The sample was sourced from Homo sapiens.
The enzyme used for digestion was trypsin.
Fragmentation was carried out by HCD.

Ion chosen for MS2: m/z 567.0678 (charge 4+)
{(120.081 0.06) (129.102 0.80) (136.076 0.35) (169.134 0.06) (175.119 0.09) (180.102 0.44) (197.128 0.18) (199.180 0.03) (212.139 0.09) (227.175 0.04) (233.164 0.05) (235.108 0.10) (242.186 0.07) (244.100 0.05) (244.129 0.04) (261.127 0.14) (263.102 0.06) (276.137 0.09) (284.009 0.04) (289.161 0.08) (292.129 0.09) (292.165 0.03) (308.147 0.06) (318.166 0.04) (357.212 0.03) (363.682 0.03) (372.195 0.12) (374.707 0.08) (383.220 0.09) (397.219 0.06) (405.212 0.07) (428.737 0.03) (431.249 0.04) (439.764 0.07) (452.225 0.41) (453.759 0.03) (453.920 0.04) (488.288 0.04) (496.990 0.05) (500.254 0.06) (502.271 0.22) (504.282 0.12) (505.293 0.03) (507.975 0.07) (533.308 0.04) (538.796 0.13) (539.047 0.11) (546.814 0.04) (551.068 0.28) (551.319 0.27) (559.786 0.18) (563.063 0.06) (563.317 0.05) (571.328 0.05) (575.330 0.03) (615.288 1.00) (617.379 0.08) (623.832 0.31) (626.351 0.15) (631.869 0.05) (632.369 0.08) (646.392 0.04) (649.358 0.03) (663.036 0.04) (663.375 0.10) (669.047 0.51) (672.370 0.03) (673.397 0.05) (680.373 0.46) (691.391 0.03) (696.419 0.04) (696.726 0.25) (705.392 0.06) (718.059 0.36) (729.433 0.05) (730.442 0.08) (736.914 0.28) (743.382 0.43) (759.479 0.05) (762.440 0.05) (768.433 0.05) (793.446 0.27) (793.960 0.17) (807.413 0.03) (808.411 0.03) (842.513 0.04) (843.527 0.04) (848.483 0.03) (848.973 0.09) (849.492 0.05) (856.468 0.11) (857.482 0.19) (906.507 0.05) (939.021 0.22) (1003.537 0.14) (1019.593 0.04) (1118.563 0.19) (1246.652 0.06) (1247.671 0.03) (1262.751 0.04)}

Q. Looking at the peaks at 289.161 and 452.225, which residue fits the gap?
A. Between the peaks lies a gap of 163.064, matching tyrosine (Y), for which the residue mass is 163.063.

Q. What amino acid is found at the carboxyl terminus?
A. It is arginine (R).

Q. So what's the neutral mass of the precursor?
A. A neutral mass of 2264.242 Da follows from (m/z − 1.00728) × 4.

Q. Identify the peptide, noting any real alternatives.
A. IM[+15.9949]KYQLLLKDFLKYYNR
Reliability: near certain

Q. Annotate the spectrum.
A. y4 615.29, y15³⁺ 669.05, y10²⁺ 680.37, y5 743.38, y3 452.23, y16³⁺ 718.06, immonium Y 136.08, y9²⁺ 623.83, prec-CH4SO⁴⁺ 551.07, y11²⁺ 736.91, prec-CH4SO⁴⁺+i 551.32, y14²⁺ 939.02, y7²⁺ 502.27, y13²⁺ 857.48, y8 1118.56, y8²⁺ 559.79, b2-CH4SO 197.13, y14³⁺ 626.35, b2 261.13, y7 1003.54, y16⁴⁺ 538.80, int(LKDF) 504.28, y5²⁺ 372.20, y6 856.47, y16⁴⁺+i 539.05, int(DF-CO) 235.11, int(YQ) 292.13, y1 175.12, y13-NH3²⁺ 848.97, int(M[+15.9949]K) 276.14, y2 289.16, b10²⁺+i 632.37, int(YQL) 405.21, int(LK) 242.19, int(DF) 263.10, y4²⁺ 308.15, y9 1246.65, b11²⁺ 705.39, immonium F 120.08, b6²⁺ 397.22, b7 906.51, b10²⁺ 631.87, b6-CH4SO 729.43, y10³⁺ 453.92, b4-CH4SO 488.29, int(KYQL) 533.31, b7-CH4SO 842.51, int(KD) 244.13, b8 1019.59, int(LL) 227.18, int(LKD) 357.21, b7²⁺ 453.76, int(KY) 292.17, int(LL-CO) 199.18, y5-NH3²⁺ 363.68, y6²⁺ 428.74, y13-H2O²⁺ 848.48